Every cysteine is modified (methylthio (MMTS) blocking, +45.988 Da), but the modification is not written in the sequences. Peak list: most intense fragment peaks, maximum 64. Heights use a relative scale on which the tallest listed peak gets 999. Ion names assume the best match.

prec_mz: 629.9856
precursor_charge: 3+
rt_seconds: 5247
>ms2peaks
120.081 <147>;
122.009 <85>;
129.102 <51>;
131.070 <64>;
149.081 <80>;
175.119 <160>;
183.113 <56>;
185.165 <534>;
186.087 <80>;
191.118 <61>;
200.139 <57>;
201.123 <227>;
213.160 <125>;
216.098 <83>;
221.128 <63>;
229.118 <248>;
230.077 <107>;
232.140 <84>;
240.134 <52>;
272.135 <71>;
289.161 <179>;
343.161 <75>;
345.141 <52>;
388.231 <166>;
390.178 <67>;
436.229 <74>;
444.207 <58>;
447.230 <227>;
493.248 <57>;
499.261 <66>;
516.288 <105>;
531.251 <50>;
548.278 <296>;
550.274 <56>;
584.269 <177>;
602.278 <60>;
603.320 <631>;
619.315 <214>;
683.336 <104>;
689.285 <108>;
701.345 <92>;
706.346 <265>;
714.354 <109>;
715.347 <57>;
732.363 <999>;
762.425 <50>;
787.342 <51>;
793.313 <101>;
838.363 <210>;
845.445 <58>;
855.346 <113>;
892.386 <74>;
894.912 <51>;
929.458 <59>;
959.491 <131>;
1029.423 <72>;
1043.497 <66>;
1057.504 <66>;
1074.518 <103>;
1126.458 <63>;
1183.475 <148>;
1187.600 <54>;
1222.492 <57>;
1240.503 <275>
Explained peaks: 175.119 is y1 +R, 289.161 is y2 +N, 388.231 is y3 +V, 516.288 is y4 +Q, 603.320 is y5 +S, 732.363 is y6 +E, 845.445 is y7 +I, 959.491 is y8 +N, 1074.518 is y9 +D, 1187.600 is y10 +L, 229.118 is b2 +VE, 444.207 is b4 +SQ, 602.278 is b6 +GT, 701.345 is b7 +V, 929.458 is b9 +LD, 1043.497 is b10 +N, 272.135 is y2-NH3, 499.261 is y4-NH3, 714.354 is y6-H2O, 584.269 is b6-H2O, 683.336 is b7-H2O, 201.123 is a2, 185.165 is int(VL-CO), 186.087 is int(QG), 213.160 is int(VL), 216.098 is int(SQ), 230.077 is int(DN), 343.161 is int(LDN), 345.141 is int(ESQ)
Call: VESQGTVLDNIESQVNR - 99%
Formula: C77H130N24O31; Precursor mass error: +0.8 ppm; Backbone bonds with an ion: 13 of 16; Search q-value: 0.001; From protein: t-SNARE coiled-coil homology domain-containing protein (Mp_6g00050, A0AAF6BLX3); Position in protein: 240-256; Organism: Marchantia polymorpha; Precursor neutral mass: 1886.935 Da; Order not shown by the fragments: V1-E2, S3-Q4, G5-T6

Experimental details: The sample originates from Marchantia polymorpha. The peptides result from digestion with trypsin. Tandem mass spectra were obtained on Orbitrap Exploris 480 by means of HCD fragmentation.